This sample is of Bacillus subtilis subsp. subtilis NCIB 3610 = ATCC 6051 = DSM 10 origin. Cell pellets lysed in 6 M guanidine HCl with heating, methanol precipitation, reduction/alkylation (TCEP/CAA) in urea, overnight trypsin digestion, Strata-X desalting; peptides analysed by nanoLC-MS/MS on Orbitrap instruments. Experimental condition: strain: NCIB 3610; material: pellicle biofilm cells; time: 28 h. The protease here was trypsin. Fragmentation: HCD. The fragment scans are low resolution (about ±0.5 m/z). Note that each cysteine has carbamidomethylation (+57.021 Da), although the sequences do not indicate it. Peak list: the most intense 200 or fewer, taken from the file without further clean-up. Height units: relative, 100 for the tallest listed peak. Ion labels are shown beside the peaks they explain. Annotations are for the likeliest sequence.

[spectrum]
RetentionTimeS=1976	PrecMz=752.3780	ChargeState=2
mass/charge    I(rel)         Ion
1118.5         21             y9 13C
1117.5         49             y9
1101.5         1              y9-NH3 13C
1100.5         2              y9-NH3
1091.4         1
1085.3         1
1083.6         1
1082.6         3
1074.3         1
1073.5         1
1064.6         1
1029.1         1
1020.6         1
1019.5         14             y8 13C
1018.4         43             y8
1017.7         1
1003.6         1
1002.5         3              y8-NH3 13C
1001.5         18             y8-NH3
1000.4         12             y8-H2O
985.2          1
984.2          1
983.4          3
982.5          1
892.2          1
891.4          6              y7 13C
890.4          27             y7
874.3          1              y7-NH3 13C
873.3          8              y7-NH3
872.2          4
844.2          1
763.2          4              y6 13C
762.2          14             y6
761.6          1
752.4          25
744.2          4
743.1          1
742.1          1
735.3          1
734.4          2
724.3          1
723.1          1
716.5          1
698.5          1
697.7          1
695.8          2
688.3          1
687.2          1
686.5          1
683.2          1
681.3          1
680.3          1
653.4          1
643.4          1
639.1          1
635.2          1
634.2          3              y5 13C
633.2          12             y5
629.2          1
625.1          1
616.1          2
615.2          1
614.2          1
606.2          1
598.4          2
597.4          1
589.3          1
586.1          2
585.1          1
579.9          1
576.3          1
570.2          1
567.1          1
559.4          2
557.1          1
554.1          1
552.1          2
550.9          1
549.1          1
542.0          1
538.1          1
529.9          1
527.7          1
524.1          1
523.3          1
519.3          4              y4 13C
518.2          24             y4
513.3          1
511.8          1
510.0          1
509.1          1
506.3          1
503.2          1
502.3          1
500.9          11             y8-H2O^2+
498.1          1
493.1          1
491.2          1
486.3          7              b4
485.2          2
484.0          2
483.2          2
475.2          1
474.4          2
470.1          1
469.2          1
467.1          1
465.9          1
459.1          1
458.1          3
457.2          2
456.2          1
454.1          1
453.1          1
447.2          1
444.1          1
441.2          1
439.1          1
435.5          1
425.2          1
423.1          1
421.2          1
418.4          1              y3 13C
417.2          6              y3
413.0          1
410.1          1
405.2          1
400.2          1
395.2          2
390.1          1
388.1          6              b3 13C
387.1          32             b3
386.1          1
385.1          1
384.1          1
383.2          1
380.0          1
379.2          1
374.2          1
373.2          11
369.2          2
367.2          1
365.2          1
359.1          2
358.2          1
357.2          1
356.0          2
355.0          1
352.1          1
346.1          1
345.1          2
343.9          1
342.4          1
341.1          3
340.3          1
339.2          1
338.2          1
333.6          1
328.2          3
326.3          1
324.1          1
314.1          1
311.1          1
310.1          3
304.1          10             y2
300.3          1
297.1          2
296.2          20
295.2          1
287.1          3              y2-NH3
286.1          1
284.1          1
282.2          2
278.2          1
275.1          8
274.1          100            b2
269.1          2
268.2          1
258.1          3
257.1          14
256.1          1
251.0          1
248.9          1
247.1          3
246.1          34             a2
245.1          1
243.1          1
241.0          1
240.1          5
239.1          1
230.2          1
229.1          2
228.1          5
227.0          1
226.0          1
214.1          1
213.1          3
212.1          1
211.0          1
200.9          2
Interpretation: ICIVQQEDTIER, 99%
PTMs: only the fixed ones | Precursor mass error: +1.0 ppm | Backbone bonds with an ion: 9 of 11 | Observed mass: 1502.741 Da